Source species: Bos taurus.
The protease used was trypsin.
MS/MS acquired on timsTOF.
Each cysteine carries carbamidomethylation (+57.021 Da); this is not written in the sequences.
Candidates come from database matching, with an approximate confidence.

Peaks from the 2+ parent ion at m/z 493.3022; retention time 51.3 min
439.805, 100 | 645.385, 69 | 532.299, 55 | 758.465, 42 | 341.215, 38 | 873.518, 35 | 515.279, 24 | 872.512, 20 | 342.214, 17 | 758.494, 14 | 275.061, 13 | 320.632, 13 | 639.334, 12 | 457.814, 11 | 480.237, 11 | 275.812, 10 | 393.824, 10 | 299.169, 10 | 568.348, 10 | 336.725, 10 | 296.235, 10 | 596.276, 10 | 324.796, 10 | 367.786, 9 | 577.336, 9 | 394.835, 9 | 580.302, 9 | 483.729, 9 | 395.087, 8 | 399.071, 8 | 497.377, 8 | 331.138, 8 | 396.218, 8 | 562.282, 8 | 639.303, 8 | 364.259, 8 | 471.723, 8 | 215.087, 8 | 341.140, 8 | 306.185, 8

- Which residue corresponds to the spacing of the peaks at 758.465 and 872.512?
  Between the peaks lies a gap of 114.047, matching asparagine (N), for which the residue mass is 114.043.

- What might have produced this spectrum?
  LNLLQVASK
Est. probability: 99%

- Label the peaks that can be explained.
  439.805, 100 n/a | 645.385, 69 y6 | 532.299, 55 y5 | 758.465, 42 y7 | 341.215, 38 b3 | 873.518, 35 n/a | 515.279, 24 y5-NH3 | 872.512, 20 y8 | 342.214, 17 n/a | 758.494, 14 n/a | 275.061, 13 n/a | 320.632, 13 n/a | 639.334, 12 n/a | 457.814, 11 n/a | 480.237, 11 n/a | 275.812, 10 n/a | 393.824, 10 n/a | 299.169, 10 int QVA | 568.348, 10 n/a | 336.725, 10 n/a | 296.235, 10 n/a | 596.276, 10 n/a | 324.796, 10 n/a | 367.786, 9 n/a | 577.336, 9 n/a | 394.835, 9 n/a | 580.302, 9 n/a | 483.729, 9 n/a | 395.087, 8 n/a | 399.071, 8 n/a | 497.377, 8 n/a | 331.138, 8 n/a | 396.218, 8 n/a | 562.282, 8 n/a | 639.303, 8 n/a | 364.259, 8 n/a | 471.723, 8 n/a | 215.087, 8 n/a | 341.140, 8 n/a | 306.185, 8 n/a

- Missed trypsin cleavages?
  None.

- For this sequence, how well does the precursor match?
  Since the calculated m/z is 493.3057, the error works out to -7.0 ppm.

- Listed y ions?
  y5, y6, y7 and y8.

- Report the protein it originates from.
  Kinesin family member 4A (KIF4A, A0A3Q1LNN6), residues 996 to 1004.